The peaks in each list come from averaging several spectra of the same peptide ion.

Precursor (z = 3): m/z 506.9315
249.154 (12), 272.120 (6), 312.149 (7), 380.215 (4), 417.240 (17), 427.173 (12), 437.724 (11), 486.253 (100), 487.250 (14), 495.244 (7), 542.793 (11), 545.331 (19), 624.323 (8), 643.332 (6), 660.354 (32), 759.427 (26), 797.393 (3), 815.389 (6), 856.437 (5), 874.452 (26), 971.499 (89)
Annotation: b(3) = 272.12, int. PDV = 312.15, y(6)(2+) = 380.22, y(3) = 417.24, int. PDVD = 427.17, y(7)(2+) = 437.72, y(8)(2+) = 486.25, y(9)(2+) = 542.79, y(4) = 545.33, y(10)(2+) = 624.32, y(5)-17 = 643.33, y(5) = 660.35, y(6) = 759.43, y(7)-18 = 856.44, y(7) = 874.45, y(8) = 971.50
Sequence: DGVYIPDVDKLER (secure)
Mods: none
Calculated mass: 1517.7726 Da
Explained intensity: 90%
Order taken from the database: D1-V3, L11-R13

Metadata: Sampled organism(s): Zea mays. Fragment ions were generated by CID.